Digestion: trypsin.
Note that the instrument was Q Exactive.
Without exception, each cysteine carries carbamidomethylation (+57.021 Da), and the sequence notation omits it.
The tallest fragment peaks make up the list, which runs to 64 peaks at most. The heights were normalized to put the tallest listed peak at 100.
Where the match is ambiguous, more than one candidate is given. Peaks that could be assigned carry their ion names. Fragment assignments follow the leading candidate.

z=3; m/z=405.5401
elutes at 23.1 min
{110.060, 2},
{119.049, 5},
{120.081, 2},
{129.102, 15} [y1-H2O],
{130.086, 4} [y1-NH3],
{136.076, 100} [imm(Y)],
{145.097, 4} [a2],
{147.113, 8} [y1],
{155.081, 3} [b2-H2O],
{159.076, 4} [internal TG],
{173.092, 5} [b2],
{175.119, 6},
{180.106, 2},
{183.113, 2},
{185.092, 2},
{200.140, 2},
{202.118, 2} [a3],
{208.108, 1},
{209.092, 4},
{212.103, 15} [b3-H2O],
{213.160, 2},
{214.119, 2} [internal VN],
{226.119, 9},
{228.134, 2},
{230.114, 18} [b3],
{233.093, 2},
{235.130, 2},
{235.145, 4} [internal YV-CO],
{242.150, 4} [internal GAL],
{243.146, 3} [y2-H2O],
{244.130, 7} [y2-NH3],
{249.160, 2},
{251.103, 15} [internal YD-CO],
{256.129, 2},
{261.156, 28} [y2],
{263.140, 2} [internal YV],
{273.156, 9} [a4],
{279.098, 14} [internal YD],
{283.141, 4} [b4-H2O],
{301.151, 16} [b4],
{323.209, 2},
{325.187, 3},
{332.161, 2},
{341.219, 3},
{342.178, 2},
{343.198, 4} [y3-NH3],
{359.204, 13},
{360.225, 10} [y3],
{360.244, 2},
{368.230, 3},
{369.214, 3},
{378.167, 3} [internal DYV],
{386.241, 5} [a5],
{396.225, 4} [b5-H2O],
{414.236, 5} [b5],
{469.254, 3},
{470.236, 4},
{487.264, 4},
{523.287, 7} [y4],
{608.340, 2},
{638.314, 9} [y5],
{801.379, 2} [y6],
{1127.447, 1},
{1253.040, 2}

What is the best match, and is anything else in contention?
ATGALYDYVNK
Match confidence: 99%

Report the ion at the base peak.
The ion imm(Y) gives the peak at m/z 136.076; it corresponds to the immonium ion of tyrosine.

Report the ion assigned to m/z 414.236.
The peak at m/z 414.236 is the ion b5, which here means the first 5 residues (ATGAL), charge 1+.